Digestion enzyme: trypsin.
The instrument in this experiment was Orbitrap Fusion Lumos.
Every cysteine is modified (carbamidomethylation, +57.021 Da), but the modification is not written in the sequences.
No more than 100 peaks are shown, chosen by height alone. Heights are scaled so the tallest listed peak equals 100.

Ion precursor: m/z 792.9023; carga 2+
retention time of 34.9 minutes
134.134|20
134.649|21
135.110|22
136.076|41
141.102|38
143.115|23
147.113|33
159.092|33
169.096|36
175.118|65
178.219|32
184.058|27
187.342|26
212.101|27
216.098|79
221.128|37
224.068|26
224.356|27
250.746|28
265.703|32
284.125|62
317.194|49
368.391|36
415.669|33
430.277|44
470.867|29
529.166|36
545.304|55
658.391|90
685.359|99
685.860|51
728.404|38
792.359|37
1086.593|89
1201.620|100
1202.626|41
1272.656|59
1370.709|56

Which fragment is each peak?
ion	m/z
y1	175.12
y3	317.19
y4	430.28
y5	545.30
y6	658.39
y10	1086.59
y11	1201.62
y12	1272.66
y13^2	685.36
b2	216.10
internal PA-28	141.10
internal PA	169.10
internal NP	212.10
internal PAD	284.13
y13^2+i	685.86
y11+i	1202.63

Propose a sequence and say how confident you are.
TNPADSNNLIDIAAR (0.99)

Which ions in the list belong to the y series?
y1, y3, y4, y5, y6, y10, y11, y12 and y13.